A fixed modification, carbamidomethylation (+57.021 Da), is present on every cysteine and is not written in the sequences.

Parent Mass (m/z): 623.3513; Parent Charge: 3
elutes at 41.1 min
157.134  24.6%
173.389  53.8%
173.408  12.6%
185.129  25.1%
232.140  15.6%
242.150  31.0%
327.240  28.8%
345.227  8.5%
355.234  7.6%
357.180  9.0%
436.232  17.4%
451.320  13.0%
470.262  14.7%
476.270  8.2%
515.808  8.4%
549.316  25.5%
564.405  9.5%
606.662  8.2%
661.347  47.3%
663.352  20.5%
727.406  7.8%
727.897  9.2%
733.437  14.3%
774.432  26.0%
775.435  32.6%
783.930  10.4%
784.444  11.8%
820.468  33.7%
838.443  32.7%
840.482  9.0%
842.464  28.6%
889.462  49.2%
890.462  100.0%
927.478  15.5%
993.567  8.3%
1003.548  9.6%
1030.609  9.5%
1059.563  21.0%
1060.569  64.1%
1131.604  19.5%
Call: LAPERDGVPISAILFGGR (prob. 90%)
Mods: none; Precursor mass error: +0.3 ppm; Intensity explained: 26%; Cleavages seen: 7 of 17; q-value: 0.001; Neutral mass: 1867.032 Da; Termini: one end was not made by the enzyme; Order taken from the database: L1-A2, P3-V8, P9-I10, A12-I13, F15-G16, G17-R18
Identified fragments:
y8: 820.468
b8: 838.443
y16++: 842.464
y5: 549.316
b2: 185.129
a2: 157.134
y4: 436.232
y2: 232.140
y7: 733.437
y10: 1030.609
y10++: 515.808

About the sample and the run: The sample was taken from Ferrimicrobium acidiphilum DSM 19497. Recorded for this sample: run type: fraction series; strain: DSM 19497; material: cells; fraction: basic reverse phase fraction 03. Enzyme: trypsin. Note that the data were acquired on Orbitrap Fusion with HCD fragmentation.